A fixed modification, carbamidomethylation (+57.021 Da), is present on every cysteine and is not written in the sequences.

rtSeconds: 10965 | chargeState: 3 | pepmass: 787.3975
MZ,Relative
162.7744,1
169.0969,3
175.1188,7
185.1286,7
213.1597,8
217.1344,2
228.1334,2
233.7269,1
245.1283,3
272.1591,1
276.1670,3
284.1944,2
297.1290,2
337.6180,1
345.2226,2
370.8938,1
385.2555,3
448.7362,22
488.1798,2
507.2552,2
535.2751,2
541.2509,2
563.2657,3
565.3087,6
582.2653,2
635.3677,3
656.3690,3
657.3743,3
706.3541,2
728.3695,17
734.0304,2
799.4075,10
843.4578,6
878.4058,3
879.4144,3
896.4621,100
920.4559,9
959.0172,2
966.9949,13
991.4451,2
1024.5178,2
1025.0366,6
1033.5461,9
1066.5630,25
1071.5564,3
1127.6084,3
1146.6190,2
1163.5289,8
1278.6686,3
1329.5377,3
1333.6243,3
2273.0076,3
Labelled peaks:
175.1188  y1
345.2226  y3
565.3087  y5
728.3695  y6
799.4075  y7
896.4621  y8
448.7362  y8^2
1066.5630  y10
185.1286  b2
563.2657  b5
878.4058  b8
991.4451  b9-H2O
1163.5289  b11-H2O
1333.6243  b13-H2O
169.0969  internal-PA
272.1591  internal-TLG
284.1944  internal-LGI
879.4144  b8 isotope
Candidate: LAACFLDSMATLGIPAYGYGLR 90%
Formula: C107H166N26O30S2 | Mass error: +0.1 ppm | Backbone bonds with an ion: 10 of 21 | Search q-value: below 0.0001 | Source protein: Alpha-1,4 glucan phosphorylase (pygl-1, Q9N5U1) | Location: 174-195 | Taxon: Caenorhabditis elegans | Stretches of unproven order: L1-A2, A3-F5, L6-S8, M9-L12, G13-I14, G18-Y19, G20-L21

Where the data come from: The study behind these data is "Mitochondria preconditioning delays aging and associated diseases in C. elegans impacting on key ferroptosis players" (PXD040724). Origin (species): Caenorhabditis elegans. Sample conditions: material: whole worms; extract: tryptic digest of worm lysate. The protease here was trypsin. For these measurements the instrument was Q Exactive.